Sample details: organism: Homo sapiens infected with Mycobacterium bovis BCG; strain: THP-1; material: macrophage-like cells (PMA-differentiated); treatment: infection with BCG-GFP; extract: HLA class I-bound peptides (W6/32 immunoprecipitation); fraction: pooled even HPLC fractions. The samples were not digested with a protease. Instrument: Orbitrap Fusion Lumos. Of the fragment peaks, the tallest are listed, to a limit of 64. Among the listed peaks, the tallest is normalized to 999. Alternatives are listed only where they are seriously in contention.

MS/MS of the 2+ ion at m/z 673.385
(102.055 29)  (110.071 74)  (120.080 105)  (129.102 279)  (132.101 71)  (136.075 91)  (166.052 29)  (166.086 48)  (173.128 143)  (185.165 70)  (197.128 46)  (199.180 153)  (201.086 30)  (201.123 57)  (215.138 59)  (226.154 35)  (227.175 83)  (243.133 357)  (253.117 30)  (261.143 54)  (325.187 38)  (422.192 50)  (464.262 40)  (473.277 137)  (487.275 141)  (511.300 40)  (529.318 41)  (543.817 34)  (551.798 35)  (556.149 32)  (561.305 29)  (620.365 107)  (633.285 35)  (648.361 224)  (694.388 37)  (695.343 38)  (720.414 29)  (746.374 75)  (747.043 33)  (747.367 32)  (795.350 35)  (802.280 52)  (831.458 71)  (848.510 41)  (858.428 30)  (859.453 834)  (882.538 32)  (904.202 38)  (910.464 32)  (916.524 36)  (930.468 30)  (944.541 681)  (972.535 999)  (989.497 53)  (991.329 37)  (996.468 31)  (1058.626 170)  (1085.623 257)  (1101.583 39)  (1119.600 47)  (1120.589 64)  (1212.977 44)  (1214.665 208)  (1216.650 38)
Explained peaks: 102.06 (Imm-E) | 110.07 (Imm-H) | 120.08 (Imm-F) | 132.10 (y1) | 199.18 (a2) | 227.18 (b2) | 243.13 (y2-18) | 261.14 (y2) | 325.19 (PNI internal) | 422.19 (FHH internal) | 511.30 (b4) | 620.37 (a5) | 648.36 (b5) | 831.46 (a7) | 859.45 (b7) | 944.54 (a8) | 972.54 (b8) | 1085.62 (b9) | 1101.58 (y9-18) | 1119.60 (y9) | 1214.67 (b10)
Interpretation: LLFHHPNILEL
Posterior probability: 0.98
Other possibilities: none in contention
Mods: none; Elemental formula: C65H100N16O15; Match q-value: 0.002; Precursor neutral mass: 1344.755 Da; Stretches of unproven order: F3-H4, P6-N7